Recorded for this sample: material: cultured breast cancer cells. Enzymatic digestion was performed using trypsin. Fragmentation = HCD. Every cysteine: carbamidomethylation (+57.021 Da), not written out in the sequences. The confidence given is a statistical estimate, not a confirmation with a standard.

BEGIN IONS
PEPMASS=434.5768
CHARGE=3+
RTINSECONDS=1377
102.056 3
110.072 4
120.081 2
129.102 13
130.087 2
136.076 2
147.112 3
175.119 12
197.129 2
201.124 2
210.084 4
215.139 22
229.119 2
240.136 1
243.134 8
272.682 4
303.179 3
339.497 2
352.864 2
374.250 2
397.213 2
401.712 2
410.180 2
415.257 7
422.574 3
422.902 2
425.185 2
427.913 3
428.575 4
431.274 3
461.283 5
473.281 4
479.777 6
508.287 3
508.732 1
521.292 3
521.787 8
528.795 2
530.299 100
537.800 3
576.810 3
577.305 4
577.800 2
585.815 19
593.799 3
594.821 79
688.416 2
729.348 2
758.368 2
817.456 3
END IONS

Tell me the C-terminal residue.
Arginine, symbol R.

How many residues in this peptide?
Peptide length = 10 residues.

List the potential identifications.
LETERELKQR [99%]

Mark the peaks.
y1+ 175.119
y2+ 303.179
y3+ 431.274
y4++ 272.682
y6++ 415.257
y7++ 479.777
y8++ 530.299
y9++ 594.821
b2+ 243.134
b6+ 758.368
y8-H2O++ 521.292
y8-NH3++ 521.787
y9-H2O++ 585.815
a2+ 215.139
precursor-H2O+++ 428.575
immonium E 102.056

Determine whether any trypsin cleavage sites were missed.
2, after R5 and K8.

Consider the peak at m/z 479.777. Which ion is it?
The annotation at m/z 479.777 is y7++, which stands for the last 7 residues (ERELKQR), charge 2+.

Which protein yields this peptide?
Citron Rho-interacting kinase (CIT, O14578), residues 1142 to 1151.